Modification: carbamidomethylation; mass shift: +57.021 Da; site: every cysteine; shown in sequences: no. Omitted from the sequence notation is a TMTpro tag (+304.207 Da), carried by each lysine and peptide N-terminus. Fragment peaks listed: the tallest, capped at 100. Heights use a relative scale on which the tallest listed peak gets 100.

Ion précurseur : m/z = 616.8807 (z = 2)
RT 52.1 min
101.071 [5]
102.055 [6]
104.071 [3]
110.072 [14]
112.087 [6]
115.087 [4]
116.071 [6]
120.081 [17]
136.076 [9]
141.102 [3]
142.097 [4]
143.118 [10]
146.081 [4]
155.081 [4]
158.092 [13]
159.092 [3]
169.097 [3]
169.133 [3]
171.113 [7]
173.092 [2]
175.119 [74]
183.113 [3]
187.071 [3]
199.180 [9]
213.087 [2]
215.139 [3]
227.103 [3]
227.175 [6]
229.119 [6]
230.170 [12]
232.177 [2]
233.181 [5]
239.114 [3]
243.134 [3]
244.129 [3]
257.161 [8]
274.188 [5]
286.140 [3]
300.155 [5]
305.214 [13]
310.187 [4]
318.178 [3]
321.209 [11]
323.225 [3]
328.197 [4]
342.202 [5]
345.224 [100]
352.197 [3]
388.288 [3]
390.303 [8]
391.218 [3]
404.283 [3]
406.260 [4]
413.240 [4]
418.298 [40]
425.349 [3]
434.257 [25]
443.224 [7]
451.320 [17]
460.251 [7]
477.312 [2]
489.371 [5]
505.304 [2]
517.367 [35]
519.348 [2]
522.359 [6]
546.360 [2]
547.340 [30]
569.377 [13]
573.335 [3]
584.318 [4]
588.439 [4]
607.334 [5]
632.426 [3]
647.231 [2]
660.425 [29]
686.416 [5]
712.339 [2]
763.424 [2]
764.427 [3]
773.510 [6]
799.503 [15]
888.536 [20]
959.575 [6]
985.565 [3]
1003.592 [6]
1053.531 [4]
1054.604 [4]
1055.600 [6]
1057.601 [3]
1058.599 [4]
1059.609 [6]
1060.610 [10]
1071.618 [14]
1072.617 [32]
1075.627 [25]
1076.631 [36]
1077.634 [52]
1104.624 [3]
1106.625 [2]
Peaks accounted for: 175.12 y1 | 274.19 y2 | 345.22 y3 | 460.25 y4 | 573.34 y5 | 686.42 y6 | 799.50 y7 | 434.26 b1 | 547.34 b2 | 660.43 b3 | 773.51 b4 | 888.54 b5 | 959.58 b6 | 158.09 y1-NH3 | 257.16 y2-NH3 | 328.20 y3-NH3 | 443.22 y4-NH3 | 406.26 a1 | 519.35 a2 | 632.43 a3 | 286.14 internal-N(deam)AV | 300.16 internal-IN(deam)A | 342.20 internal-IIN(deam) | 413.24 internal-IIN(deam)A | 102.06 imm. E | 112.09 imm. R-NH3 | 305.21 whole tag
Candidates, best first:
* EIIIN(deam)AVR | 0.99
Molecular formula: C49[13C]7H98N12[15N]2O16
Calculated monoisotopic mass: 1231.7461 Da
Share of listed intensity explained: 42%
Backbone bonds with an ion: 7 of 7
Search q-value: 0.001
Protein: Ribonucleoside-diphosphate reductase subunit M2 (RRM2, P31350)
Location: 291-298

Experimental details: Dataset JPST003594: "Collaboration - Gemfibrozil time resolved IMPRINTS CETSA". The biological material was derived from Homo sapiens. Digestion protease: trypsin. Mass spectrometer Q Exactive, fragmentation HCD.